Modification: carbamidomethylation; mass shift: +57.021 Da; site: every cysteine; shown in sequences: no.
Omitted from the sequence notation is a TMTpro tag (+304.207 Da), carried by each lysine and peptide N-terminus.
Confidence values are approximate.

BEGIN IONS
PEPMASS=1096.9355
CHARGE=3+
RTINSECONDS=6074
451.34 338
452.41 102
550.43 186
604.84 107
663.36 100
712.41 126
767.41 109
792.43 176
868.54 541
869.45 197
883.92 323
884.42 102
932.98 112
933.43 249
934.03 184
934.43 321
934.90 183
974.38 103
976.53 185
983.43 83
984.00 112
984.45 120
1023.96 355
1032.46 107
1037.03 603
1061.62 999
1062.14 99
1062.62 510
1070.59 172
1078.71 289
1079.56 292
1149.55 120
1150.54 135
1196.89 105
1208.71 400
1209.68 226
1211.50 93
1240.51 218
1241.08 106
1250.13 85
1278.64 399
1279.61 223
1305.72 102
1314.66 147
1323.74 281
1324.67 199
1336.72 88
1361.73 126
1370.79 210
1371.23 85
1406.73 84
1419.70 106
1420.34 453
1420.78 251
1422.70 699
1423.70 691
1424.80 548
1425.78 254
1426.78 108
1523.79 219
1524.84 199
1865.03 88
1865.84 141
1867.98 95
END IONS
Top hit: EVYATPIAEGSPFVVTDFPTAELVK (confidence 99%)
Modified residues: only the fixed ones | Chemical formula: C141[13C]14H240N28[15N]4O45 | Theoretical neutral mass: 3287.7826 Da | Mass error: +0.6 ppm | Backbone bonds with an ion: 15 of 24
Interpreted peaks: 451.34 y1; 452.41 y1 iso1; 550.43 y2; 604.84 y8 2+; 663.36 y3; 767.41 b4; 792.43 y4; 868.54 b5; 869.45 b5 iso1; 883.92 b14 2+; 932.98 b15 2+; 934.43 y14 2+; 984.00 b16 2+; 1061.62 y7; 1070.59 y17 2+; 1078.71 b7; 1149.55 b8; 1208.71 y8; 1209.68 y8 iso1; 1211.50 y20 2+; 1278.64 b9; 1279.61 b9 iso1; 1305.72 y9-H2O; 1323.74 y9; 1324.67 y9 iso1; 1406.73 y10-H2O; 1419.70 b24 2+; 1422.70 b11; 1423.70 b11 iso1; 1424.80 y10; 1425.78 y10 iso1; 1523.79 y11; 1524.84 y11 iso1; 1865.03 b15

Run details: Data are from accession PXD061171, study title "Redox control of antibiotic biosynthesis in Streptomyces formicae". The sample is from Streptomyces formicae. Conditions of this sample: material: whole-cell biomass; medium: SFM agar; time: 5 days growth. Digestion of the proteins employed trypsin. How were the spectra acquired? On Orbitrap Eclipse, using CID. Expect fragment mass errors of up to 0.5 m/z.